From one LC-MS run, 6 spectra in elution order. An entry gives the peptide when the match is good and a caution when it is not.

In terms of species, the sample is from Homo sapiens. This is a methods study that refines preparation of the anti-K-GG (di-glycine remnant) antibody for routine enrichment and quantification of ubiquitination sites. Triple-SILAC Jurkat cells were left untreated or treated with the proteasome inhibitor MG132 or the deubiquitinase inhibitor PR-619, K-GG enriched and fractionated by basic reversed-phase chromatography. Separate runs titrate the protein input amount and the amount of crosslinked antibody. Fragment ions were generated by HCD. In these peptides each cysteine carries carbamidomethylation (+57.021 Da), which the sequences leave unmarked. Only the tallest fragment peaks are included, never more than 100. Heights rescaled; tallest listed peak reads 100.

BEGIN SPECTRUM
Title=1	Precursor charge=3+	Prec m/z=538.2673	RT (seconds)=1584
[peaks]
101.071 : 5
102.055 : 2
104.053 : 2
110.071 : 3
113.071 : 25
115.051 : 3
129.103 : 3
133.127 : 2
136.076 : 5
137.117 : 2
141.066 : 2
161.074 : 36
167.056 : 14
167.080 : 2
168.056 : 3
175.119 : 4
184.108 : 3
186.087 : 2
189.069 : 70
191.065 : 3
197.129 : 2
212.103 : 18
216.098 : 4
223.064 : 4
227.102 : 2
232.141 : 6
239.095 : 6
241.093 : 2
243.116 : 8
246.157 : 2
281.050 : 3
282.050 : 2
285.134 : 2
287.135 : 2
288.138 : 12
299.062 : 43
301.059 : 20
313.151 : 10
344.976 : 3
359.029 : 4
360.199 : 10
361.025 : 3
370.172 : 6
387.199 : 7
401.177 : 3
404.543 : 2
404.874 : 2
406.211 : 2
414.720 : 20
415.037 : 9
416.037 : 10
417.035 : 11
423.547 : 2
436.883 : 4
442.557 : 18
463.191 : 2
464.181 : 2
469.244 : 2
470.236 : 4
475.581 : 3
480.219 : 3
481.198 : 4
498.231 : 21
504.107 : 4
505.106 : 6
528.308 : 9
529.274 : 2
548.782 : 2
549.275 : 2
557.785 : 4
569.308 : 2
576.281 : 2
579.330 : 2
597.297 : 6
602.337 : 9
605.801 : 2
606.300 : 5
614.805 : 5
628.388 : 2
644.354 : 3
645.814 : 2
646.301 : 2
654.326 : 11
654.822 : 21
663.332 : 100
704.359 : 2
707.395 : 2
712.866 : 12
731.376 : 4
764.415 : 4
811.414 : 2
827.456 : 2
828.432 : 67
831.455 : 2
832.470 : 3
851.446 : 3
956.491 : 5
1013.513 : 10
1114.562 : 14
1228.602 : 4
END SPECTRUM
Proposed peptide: GMVPNTGQPEKQGRN
Match probability: 0.99
Modified residues: none | Elemental formula: C65H109N23O23S | Error: +0.8 ppm | Order taken from the database: G1-M2, K11-N15
Labelled peaks: immonium Q at 101.071 | immonium E at 102.055 | immonium M at 104.053 | y1-H2O at 115.051 | a2 at 161.074 | PN-CO internal at 184.108 | GQ internal at 186.087 | b2 at 189.069 | VP internal at 197.129 | PN internal at 212.103 | NT internal at 216.098 | PE internal at 227.102 | TGQ internal at 287.135 | b3 at 288.138 | PNT internal at 313.151 | PNTG internal at 370.172 | NTGQ internal at 401.177 | y7-NH3 2+ at 406.211 | y7 2+ at 414.720 | y12 3+ at 442.557 | y8-NH3 2+ at 470.236 | y13 3+ at 475.581 | PNTGQ internal at 498.231 | y10-H2O 2+ at 548.782 | y10-NH3 2+ at 549.275 | y10 2+ at 557.785 | y5 at 602.337 | y11-H2O 2+ at 605.801 | y11 2+ at 614.805 | y12-H2O 2+ at 654.326 | y12-NH3 2+ at 654.822 | y12 2+ at 663.332 | y13-NH3 2+ at 704.359 | y13 2+ at 712.866 | y6 at 731.376 | y7-NH3 at 811.414 | y7 at 828.432 | y8 at 956.491 | y9 at 1013.513 | y10 at 1114.562 | y11 at 1228.602

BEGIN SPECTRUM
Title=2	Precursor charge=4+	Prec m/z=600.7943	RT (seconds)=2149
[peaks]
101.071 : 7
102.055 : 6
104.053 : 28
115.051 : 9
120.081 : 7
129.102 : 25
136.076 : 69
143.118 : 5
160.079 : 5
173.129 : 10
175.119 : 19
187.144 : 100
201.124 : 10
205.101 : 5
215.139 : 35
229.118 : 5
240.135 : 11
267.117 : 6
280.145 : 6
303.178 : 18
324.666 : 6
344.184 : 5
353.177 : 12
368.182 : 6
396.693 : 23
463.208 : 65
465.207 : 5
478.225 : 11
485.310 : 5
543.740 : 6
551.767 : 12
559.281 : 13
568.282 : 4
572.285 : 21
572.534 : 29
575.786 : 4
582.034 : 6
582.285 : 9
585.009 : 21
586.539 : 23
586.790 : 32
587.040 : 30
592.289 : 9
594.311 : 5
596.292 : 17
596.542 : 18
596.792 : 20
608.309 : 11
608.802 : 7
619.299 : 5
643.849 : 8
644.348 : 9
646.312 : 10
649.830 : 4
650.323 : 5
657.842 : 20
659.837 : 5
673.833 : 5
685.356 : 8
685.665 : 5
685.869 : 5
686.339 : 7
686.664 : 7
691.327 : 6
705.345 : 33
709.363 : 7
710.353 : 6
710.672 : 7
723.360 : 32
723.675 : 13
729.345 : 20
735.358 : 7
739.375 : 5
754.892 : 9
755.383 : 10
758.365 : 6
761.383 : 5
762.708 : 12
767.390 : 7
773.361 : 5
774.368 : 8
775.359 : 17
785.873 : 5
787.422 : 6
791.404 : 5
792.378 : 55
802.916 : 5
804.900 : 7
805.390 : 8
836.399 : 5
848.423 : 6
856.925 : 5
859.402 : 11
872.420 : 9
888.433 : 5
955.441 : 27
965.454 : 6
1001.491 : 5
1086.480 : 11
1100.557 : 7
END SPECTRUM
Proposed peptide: TLEKEEEKDLVMYSKCQ(deam)RL
Match probability: 0.70
Lower-ranked matches: TLEKEEEKDLVMYSKCQRL as its M+1 isotope [0.20]
The extra dalton could be deamidation or an isotope peak.
Labelled peaks, assuming the first: immonium E at 102.055 | immonium M at 104.053 | immonium Y at 136.076 | a2 at 187.144 | b2 at 215.139 | b3 at 344.184 | b9 3+ at 368.182 | b9 2+ at 551.767 | p-H2O 4+ at 596.292 | p-NH3 4+ at 596.542 | p-NH3 4+ isotope at 596.792 | b10 2+ at 608.309 | y10 2+ at 649.830 | b11 2+ at 657.842 | y16 3+ at 686.339 | b12 2+ at 723.360 | y17 3+ at 729.345 | b13 2+ at 804.900 | b14 2+ at 848.423 | b7 at 859.402

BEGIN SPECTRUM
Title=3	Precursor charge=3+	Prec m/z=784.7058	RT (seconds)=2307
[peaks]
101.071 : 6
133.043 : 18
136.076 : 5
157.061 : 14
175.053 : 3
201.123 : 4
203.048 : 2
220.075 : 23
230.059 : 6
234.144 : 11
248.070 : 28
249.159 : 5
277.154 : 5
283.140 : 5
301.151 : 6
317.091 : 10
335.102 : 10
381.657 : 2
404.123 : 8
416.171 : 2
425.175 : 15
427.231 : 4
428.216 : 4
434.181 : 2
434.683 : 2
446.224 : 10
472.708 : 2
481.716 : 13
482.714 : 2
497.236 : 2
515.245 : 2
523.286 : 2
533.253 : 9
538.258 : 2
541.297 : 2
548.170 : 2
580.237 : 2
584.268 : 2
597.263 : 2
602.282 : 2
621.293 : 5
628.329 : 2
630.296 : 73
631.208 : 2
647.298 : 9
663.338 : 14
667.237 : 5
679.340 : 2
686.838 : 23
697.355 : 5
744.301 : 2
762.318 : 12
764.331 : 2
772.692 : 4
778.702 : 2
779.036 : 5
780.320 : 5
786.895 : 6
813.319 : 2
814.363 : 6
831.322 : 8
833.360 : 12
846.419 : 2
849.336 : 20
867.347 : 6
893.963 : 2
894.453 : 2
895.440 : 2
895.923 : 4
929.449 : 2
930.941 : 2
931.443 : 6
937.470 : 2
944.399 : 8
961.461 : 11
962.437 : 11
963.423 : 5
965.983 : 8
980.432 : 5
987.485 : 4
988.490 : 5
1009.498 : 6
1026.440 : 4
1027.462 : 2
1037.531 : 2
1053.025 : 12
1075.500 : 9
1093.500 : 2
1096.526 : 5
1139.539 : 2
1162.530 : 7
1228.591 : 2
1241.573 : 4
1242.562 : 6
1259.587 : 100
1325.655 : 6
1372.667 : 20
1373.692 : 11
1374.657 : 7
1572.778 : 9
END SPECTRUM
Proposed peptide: CSSSGSTISILPSKADN(deam)SPDSKI
Match probability: 0.90
Modified residues: deamidation on N17 | Elemental formula: C96H162N26O40S | Error: -8.8 ppm | Order taken from the database: K14-I23
Labelled peaks: a1 at 133.043 | a2 at 220.075 | b2-H2O at 230.059 | b2 at 248.070 | b3-H2O at 317.091 | b3 at 335.102 | b4-H2O at 404.123 | y10 2+ at 538.258 | y5-H2O at 541.297 | b6-H2O at 548.170 | y12-H2O 2+ at 621.293 | y6-H2O at 628.329 | y12 2+ at 630.296 | b7 at 667.237 | y13 2+ at 686.838 | b8-H2O at 762.318 | p-H2O 3+ at 778.702 | p-NH3 3+ at 779.036 | b8 at 780.320 | y15 2+ at 786.895 | b9-H2O at 849.336 | b9 at 867.347 | y17 2+ at 893.963 | y18 2+ at 937.470 | b10-H2O at 962.437 | y19 2+ at 965.983 | b10 at 980.432 | y20 2+ at 1009.498 | y21 2+ at 1053.025 | b11-H2O at 1075.500 | b11 at 1093.500 | y22 2+ at 1096.526 | y11 at 1162.530 | y12-H2O at 1241.573 | y12-NH3 at 1242.562 | y12 at 1259.587 | y13 at 1372.667 | y15 at 1572.778

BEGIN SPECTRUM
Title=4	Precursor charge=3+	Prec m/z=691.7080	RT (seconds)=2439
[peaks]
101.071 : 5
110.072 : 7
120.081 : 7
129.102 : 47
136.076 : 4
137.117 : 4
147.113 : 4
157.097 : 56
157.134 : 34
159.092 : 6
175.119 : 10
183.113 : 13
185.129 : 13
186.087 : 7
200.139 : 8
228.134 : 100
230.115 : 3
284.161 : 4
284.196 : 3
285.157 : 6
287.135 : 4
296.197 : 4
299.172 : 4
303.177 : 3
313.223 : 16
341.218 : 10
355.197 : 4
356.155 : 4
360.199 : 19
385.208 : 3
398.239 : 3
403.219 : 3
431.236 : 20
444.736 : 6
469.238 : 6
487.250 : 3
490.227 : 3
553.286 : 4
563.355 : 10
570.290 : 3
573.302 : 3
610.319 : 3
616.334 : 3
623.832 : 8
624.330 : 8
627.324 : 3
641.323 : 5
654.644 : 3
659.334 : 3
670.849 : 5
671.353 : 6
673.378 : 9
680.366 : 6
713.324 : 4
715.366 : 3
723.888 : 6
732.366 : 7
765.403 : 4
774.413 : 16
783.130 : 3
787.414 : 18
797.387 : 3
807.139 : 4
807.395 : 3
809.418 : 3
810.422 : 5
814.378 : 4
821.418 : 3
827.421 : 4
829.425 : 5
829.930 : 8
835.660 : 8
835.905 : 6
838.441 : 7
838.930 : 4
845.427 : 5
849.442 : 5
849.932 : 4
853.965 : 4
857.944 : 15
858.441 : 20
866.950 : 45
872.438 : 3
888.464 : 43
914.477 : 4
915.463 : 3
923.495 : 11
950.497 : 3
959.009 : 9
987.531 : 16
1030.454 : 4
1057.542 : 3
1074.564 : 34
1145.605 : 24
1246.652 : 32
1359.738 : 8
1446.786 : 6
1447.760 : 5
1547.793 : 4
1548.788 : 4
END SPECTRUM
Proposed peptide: GVAIGQTSLTASVTNKAGQ(deam)RI
Match probability: 0.60
Lower-ranked matches: GVAIGQTSLTASVTN(deam)KAGQRI [0.30]
These differ only in where the modification sits.
Labelled peaks, assuming the first: a2 at 129.102 | b2 at 157.097 | a3 at 200.139 | b3 at 228.134 | VAI internal at 284.196 | b4 at 341.218 | b5 at 398.239 | y8 2+ at 444.736 | y11 2+ at 573.302 | b7-NH3 at 610.319 | y12 2+ at 623.832 | y12 2+ isotope at 624.330 | y13 2+ at 680.366 | y14-NH3 2+ at 715.366 | y14 2+ at 723.888 | y15-H2O 2+ at 765.403 | y15 2+ at 774.413 | b9-NH3 at 810.422 | y16-H2O 2+ at 829.425 | y16-NH3 2+ at 829.930 | y16 2+ at 838.441 | y17-H2O 2+ at 857.944 | y17-NH3 2+ at 858.441 | y17 2+ at 866.950 | y18-H2O 2+ at 914.477 | y18 2+ at 923.495 | y19-NH3 2+ at 950.497 | y19 2+ at 959.009 | y10-NH3 at 1057.542 | y10 at 1074.564 | y11 at 1145.605 | y12 at 1246.652 | y13 at 1359.738 | y14 at 1446.786

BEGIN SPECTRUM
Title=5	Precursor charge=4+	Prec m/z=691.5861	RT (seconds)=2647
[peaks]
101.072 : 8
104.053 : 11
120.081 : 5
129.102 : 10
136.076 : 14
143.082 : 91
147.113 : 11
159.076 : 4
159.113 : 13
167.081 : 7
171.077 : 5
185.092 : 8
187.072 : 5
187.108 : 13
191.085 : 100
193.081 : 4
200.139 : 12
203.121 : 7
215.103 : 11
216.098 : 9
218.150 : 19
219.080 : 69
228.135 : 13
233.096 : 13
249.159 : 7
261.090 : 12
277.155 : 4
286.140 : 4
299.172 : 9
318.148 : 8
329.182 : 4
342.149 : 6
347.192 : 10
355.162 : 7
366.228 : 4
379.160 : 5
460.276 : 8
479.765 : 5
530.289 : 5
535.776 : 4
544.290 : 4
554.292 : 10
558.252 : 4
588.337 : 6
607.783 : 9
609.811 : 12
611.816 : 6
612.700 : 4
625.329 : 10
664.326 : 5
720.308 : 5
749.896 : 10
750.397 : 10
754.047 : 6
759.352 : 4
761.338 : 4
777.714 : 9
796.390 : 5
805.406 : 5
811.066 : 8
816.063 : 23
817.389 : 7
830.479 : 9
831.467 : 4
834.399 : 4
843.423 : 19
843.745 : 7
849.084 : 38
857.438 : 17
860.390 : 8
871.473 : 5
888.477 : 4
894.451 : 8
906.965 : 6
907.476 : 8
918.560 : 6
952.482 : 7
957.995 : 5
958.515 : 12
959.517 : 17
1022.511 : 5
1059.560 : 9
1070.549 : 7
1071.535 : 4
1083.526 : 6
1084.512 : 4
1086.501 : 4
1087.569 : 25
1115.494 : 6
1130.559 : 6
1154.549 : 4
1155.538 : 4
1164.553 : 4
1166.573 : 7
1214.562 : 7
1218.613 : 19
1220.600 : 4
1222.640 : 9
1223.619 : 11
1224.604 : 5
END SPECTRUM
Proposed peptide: SMVDASEEKTPEQIMQ(deam)EKQIEAKI
Match probability: 0.30
Lower-ranked matches: SMVDASEEKTPEQIMQEKQ(deam)IEAKI [0.30]; SMVDASEEKTPEQ(deam)IMQEKQIEAKI [0.15]; another sequence or form [0.25]
These differ only in where the modification sits.
Labelled peaks, assuming the first: immonium Q at 101.072 | immonium M at 104.053 | a2 at 191.085 | b2 at 219.080 | VDA internal at 286.140 | b3 at 318.148 | EAK internal at 329.182 | PEQ internal at 355.162 | y4 at 460.276 | y13 3+ at 530.289 | y19 3+ at 754.047 | y21 3+ at 816.063 | y22 3+ at 849.084 | y16 2+ at 957.995 | y19 2+ at 1130.559 | y21 2+ at 1223.619

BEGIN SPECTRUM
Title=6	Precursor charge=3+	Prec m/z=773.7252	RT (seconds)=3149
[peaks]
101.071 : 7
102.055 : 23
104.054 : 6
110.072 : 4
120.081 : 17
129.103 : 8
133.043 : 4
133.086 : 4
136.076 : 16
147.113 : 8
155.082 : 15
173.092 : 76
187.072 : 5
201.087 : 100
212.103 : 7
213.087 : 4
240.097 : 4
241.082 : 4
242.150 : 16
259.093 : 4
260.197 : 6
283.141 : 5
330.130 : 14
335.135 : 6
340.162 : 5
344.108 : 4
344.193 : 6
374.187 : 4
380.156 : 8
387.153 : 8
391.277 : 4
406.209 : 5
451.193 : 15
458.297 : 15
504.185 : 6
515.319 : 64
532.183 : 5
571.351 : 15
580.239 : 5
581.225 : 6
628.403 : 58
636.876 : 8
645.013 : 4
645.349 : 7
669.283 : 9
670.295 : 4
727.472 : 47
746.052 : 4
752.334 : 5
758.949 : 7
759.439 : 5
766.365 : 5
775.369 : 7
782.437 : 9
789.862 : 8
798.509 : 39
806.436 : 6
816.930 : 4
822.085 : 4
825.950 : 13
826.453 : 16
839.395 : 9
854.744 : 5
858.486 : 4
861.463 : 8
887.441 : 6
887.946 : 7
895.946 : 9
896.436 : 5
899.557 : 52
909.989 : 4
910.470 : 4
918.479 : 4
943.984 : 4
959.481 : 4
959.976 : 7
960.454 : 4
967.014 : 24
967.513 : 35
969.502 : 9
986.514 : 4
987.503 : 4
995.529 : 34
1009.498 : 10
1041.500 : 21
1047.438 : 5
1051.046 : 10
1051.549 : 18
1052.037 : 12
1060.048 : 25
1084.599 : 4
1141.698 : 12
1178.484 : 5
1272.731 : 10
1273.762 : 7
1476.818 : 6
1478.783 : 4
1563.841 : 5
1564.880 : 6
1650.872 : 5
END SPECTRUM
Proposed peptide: AEEGPNASSGFMKTAVLGPTLKN
Match probability: 0.90
Modified residues: none | Elemental formula: C100H163N27O34S | Error: -1.7 ppm | Order taken from the database: A1-E2, G10-F11, K13-N23
Labelled peaks: immonium E at 102.055 | immonium M at 104.054 | immonium F at 120.081 | a2 at 173.092 | b2 at 201.087 | PNA internal at 283.141 | b3 at 330.130 | GPNA internal at 340.162 | b4 at 387.153 | y11 2+ at 571.351 | b6-H2O at 580.239 | b6-NH3 at 581.225 | y12 2+ at 636.876 | b7 at 669.283 | y15 2+ at 782.437 | y16-H2O 2+ at 816.930 | y16 2+ at 825.950 | y16 2+ isotope at 826.453 | y17 2+ at 861.463 | y18-NH3 2+ at 909.989 | y18 2+ at 918.479 | y19 2+ at 967.014 | y19 2+ isotope at 967.513 | y20-H2O 2+ at 986.514 | y20 2+ at 995.529 | b11 at 1047.438 | y21-H2O 2+ at 1051.046 | y21-NH3 2+ at 1051.549 | y21 2+ at 1060.048 | y11 at 1141.698 | b12 at 1178.484 | y12 at 1272.731 | y14 at 1476.818 | y15 at 1563.841 | y16 at 1650.872